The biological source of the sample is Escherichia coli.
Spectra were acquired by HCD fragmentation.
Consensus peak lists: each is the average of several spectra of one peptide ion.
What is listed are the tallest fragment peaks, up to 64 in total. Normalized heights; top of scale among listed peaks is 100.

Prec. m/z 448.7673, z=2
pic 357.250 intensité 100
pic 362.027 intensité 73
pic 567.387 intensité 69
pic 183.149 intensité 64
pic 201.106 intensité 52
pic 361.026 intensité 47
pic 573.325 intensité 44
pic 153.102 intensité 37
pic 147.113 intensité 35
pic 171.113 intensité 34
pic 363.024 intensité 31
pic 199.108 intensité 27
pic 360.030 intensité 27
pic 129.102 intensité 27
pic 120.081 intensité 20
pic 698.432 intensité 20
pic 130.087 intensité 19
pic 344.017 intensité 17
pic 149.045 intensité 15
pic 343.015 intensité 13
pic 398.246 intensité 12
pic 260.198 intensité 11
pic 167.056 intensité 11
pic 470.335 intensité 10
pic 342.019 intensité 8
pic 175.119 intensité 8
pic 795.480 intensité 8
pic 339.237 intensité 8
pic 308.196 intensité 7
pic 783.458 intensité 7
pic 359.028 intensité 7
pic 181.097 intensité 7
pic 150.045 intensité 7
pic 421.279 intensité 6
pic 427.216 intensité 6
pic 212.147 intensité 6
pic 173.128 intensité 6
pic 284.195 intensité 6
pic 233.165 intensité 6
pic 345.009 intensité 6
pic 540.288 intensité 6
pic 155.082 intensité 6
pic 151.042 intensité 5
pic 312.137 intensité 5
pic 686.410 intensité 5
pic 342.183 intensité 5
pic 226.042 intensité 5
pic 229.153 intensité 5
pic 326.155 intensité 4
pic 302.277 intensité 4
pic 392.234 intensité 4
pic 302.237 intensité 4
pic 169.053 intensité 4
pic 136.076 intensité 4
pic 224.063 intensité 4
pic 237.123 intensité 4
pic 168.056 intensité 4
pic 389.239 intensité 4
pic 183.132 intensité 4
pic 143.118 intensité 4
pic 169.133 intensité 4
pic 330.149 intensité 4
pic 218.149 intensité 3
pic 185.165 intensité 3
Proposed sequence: TPMPLPLK - confident, 99%
Intensity explained: 42% | Bonds covered: 7 of 7 | Residues whose order the peaks leave open: none
Identified fragments: 357.250 y3 | 567.387 y5 | 147.113 y1 | 171.113 a2 | 199.108 b2 | 129.102 y1-H2O | 698.432 y6 | 130.087 y1-NH3 | 398.246 y7++ | 260.198 y2 | 470.335 y4 | 795.480 y7 | 339.237 y3-H2O | 308.196 int. PLP | 181.097 b2-H2O | 421.279 int. PLPL | 284.195 y5++ | 540.288 b5 | 312.137 b3-H2O | 342.183 int. MPL | 326.155 int. PMP | 330.149 b3